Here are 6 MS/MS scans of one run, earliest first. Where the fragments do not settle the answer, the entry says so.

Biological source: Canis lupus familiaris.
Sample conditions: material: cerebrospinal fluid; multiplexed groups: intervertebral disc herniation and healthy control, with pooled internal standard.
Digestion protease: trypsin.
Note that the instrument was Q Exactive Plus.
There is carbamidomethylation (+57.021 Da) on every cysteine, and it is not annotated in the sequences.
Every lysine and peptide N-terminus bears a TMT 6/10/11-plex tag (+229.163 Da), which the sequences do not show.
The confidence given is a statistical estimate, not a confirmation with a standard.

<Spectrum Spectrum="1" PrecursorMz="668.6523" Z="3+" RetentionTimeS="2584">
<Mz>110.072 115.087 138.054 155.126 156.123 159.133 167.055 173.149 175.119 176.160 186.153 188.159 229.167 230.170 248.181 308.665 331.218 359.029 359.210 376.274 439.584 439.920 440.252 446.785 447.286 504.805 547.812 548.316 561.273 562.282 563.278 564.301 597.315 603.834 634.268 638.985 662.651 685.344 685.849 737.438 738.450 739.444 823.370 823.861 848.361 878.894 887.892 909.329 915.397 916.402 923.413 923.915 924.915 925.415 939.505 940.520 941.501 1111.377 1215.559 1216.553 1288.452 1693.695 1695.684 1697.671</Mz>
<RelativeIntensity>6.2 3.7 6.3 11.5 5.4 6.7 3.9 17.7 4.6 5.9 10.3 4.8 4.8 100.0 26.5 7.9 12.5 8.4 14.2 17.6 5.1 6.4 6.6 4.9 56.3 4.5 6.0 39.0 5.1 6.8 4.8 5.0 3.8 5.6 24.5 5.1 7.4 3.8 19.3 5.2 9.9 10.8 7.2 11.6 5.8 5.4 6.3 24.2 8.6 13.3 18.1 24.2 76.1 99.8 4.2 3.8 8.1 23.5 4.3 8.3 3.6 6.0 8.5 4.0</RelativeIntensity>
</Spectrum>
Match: ECDCDSDCKK
Certainty: 0.85
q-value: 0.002
Ion assignments: {"376.274": "y1", "447.286": "y3(2+)", "504.805": "y4(2+)", "548.316": "y5(2+)", "685.849": "y7(2+)", "823.370": "y9(2+)", "359.210": "b1", "634.268": "b3", "909.329": "b5", "1111.377": "b7", "597.315": "y6-17(2+)", "331.218": "a1", "662.651": "precursor-18(3+)", "230.170": "whole tag"}

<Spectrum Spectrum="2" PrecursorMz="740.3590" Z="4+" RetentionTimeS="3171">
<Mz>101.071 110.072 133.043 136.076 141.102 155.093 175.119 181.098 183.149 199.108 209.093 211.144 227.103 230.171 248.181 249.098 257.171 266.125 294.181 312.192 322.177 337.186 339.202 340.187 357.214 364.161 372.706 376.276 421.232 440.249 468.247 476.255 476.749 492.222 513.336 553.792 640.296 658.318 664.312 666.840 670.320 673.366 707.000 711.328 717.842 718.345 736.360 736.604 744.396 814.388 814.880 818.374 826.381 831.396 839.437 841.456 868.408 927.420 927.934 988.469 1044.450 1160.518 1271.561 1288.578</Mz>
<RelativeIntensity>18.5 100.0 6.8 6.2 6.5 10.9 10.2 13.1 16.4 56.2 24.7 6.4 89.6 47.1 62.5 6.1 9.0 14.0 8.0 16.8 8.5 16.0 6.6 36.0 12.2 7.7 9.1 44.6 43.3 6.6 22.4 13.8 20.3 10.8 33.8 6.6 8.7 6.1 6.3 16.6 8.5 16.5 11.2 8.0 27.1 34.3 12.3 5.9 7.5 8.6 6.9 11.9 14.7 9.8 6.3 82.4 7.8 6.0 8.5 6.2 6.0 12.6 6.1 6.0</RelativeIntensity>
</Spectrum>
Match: not identified

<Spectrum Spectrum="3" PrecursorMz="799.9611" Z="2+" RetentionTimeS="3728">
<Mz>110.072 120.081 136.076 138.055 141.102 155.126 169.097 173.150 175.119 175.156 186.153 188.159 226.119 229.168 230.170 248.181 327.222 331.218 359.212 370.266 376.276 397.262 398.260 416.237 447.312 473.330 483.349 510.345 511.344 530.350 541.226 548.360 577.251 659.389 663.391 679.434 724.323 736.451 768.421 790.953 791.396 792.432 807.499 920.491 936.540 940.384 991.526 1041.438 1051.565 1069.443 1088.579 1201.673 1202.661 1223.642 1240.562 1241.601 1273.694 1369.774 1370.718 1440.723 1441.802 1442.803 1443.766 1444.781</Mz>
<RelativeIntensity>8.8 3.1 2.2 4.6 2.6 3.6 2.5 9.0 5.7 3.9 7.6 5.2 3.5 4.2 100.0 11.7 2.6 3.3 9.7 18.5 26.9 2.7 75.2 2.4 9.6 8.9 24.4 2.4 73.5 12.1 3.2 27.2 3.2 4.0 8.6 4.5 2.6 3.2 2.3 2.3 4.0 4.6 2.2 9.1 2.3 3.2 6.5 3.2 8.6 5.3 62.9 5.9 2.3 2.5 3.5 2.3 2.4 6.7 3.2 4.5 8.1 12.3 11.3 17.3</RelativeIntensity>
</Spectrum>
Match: none found

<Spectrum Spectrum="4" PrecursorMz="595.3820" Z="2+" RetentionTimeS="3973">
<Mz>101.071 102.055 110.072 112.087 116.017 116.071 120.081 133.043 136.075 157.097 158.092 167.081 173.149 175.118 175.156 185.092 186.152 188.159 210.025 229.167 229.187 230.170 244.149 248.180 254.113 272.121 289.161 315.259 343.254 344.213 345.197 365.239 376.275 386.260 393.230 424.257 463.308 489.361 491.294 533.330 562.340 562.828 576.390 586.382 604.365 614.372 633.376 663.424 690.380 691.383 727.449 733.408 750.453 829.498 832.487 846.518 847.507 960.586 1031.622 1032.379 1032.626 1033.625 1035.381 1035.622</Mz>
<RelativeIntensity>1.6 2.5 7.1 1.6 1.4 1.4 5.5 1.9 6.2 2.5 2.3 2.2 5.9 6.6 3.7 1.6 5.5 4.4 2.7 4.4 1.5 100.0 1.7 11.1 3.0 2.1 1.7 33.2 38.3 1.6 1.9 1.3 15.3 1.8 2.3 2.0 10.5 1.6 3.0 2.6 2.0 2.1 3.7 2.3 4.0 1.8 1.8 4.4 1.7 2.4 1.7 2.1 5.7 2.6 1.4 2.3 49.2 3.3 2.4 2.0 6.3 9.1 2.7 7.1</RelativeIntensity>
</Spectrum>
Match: LPSSLSK
Certainty: 0.90
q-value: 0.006
Ion assignments: {"376.275": "y1", "463.308": "y2", "576.390": "y3", "663.424": "y4", "750.453": "y5", "847.507": "y6", "424.257": "y6(2+)", "343.254": "b1", "614.372": "b4", "727.449": "b5", "829.498": "y6-18", "315.259": "a1", "230.170": "whole tag"}

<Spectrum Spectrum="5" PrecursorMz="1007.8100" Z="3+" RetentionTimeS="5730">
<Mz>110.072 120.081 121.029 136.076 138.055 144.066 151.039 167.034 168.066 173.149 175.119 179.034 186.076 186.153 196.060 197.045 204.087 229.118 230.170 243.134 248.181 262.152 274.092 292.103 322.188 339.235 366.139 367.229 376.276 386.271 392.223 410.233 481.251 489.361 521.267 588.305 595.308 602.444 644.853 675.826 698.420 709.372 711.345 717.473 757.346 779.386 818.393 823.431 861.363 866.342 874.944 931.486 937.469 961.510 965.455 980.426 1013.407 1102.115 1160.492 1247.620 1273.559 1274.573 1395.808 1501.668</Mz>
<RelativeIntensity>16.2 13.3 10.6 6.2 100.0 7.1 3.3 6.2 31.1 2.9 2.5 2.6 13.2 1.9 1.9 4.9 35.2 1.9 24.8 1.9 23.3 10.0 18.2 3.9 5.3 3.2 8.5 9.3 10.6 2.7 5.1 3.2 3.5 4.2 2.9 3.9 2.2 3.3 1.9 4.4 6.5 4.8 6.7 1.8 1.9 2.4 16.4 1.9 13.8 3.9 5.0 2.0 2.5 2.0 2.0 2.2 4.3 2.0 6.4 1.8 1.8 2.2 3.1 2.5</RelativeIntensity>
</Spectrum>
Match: RPTDFDTSSNAVDLLFFTDESGDSR
Certainty: 0.98
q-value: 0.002
Ion assignments: {"175.119": "y1", "262.152": "y2", "866.342": "y8", "1013.407": "y9", "1160.492": "y10", "1273.559": "y11", "1501.668": "y13", "386.271": "b1", "961.510": "b6", "481.251": "b6(2+)", "675.826": "b10(2+)", "711.345": "b11(2+)", "818.393": "b13(2+)", "874.944": "b14(2+)", "931.486": "b15(2+)", "120.081": "Imm-F", "230.170": "whole tag", "1274.573": "y11 isotope"}

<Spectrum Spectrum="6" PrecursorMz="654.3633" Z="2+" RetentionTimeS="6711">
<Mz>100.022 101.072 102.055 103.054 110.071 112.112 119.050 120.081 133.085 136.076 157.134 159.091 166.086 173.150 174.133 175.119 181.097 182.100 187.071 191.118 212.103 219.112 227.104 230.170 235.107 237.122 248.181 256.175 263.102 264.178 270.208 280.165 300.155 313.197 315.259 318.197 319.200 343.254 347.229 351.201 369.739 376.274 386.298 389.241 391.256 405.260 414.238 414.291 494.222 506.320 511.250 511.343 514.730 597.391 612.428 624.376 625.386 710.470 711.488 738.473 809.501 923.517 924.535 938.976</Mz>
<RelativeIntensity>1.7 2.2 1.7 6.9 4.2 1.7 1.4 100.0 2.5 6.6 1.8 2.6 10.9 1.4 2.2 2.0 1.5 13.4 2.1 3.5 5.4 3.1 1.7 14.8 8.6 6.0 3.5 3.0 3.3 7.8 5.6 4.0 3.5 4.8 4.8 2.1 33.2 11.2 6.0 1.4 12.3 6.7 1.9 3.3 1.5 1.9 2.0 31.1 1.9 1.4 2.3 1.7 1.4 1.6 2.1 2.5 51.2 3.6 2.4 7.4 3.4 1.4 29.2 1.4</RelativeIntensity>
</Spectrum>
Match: unidentified